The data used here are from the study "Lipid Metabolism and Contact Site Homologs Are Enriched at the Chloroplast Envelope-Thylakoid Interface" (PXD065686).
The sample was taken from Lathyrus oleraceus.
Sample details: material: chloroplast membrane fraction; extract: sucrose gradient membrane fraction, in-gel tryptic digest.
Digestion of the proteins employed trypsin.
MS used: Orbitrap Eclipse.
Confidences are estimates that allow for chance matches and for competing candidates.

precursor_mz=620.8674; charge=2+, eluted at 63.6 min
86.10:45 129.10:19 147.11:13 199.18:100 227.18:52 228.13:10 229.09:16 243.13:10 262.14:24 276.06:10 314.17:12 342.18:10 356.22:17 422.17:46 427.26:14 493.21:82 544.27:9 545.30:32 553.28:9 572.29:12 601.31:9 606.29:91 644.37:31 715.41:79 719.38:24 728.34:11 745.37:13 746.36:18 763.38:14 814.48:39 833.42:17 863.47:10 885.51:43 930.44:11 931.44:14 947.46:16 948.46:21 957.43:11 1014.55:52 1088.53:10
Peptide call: LLEAVAVNNLGK (near certain, 99%)
Modifications: none
Monoisotopic mass: 1239.7187 Da
Mass error: +1.3 ppm
Share of listed intensity explained: 55%
Cleavages seen: 7 of 11
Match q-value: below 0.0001
Residues the ladder does not order: N8-G11
Annotated peaks: 199.18 -> a2, 715.41 -> y7, 1014.55 -> y10, 227.18 -> b2, 86.10 -> imm L/I, 885.51 -> y9, 814.48 -> y8, 545.30 -> y5, 644.37 -> y6, 129.10 -> y1-H2O, 356.22 -> b3, 229.09 -> NN internal, 427.26 -> b4, 147.11 -> y1, 314.17 -> LEA internal, 243.13 -> LE internal, 342.18 -> NNL internal, 228.13 -> NL internal